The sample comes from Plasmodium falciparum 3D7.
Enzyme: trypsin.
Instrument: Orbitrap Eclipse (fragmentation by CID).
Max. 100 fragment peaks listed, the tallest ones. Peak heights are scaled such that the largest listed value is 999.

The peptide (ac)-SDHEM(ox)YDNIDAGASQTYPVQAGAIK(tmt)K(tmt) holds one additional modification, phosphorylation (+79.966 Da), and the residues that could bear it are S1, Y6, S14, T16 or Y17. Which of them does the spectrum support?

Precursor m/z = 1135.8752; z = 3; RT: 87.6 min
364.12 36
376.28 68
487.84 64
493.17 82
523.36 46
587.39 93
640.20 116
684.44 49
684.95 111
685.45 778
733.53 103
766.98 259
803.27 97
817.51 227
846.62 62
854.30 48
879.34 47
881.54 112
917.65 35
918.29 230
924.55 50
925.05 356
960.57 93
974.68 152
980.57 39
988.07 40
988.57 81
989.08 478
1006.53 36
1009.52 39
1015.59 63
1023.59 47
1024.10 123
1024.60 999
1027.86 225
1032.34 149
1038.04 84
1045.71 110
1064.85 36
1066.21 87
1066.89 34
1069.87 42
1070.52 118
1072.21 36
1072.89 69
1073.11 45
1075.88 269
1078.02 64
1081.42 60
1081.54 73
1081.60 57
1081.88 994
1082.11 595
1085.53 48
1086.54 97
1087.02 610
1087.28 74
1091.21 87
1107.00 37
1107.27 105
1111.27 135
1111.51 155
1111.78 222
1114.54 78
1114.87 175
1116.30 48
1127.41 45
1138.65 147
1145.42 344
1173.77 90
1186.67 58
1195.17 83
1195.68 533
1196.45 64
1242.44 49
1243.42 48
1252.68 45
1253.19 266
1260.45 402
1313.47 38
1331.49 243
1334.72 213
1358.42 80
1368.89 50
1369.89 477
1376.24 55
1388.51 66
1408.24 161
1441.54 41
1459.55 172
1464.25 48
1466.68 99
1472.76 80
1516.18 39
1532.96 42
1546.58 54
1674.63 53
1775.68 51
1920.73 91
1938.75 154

With the modification on S1 there is a fit to y21++ at 1334.72, y22++ at 1408.24 and y23++ at 1472.76; with it on Y6 there is not. What is seen for y16++ at 1024.60, y17++ at 1082.11 and y19++ at 1195.68 fits S1 and does not fit S14. Agreement with y16++ at 1024.60, y17++ at 1082.11 and y19++ at 1195.68 is found for S1 but not for T16. S1 is the site: (ac)-S(ph)DHEM(ox)YDNIDAGASQTYPVQAGAIK(tmt)K(tmt).

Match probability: 0.99
Matched peaks:
364.12 → b3-H3PO4
376.28 → y1
487.84 → y5++
493.17 → b4-H3PO4
523.36 → y6++
587.39 → y7++
640.20 → b5-H3PO4
685.45 → y9++
733.53 → y2
766.98 → y10++
803.27 → b6-H3PO4
817.51 → y11++
846.62 → y3
881.54 → y12++
917.65 → y4
918.29 → b7-H3PO4
925.05 → y13++
960.57 → y14++
974.68 → y5
980.57 → y15-NH3++
989.08 → y15++
1015.59 → y16-H2O++
1024.60 → y16++
1027.86 → y24+++
1032.34 → b8-H3PO4
1045.71 → y6
1066.21 → y25+++
1073.11 → y17-H2O++
1082.11 → y17++
1114.54 → parent-CH4SO+++
1114.87 → parent-CH4SO+++ M+1
1138.65 → y18++
1145.42 → b9-H3PO4
1173.77 → y7
1186.67 → y19-H2O++
1195.68 → y19++
1253.19 → y20++
1260.45 → b10-H3PO4
1331.49 → b11-H3PO4
1334.72 → y21++
1358.42 → b10
1369.89 → y9
1376.24 → y22-CH4SO++
1388.51 → b12-H3PO4
1408.24 → y22++
1459.55 → b13-H3PO4
1464.25 → y23-NH3++
1466.68 → b25-H3PO4++
1472.76 → y23++
1532.96 → y10
1546.58 → b14-H3PO4
1674.63 → b15-H3PO4
1775.68 → b16-H3PO4
1938.75 → b17-H3PO4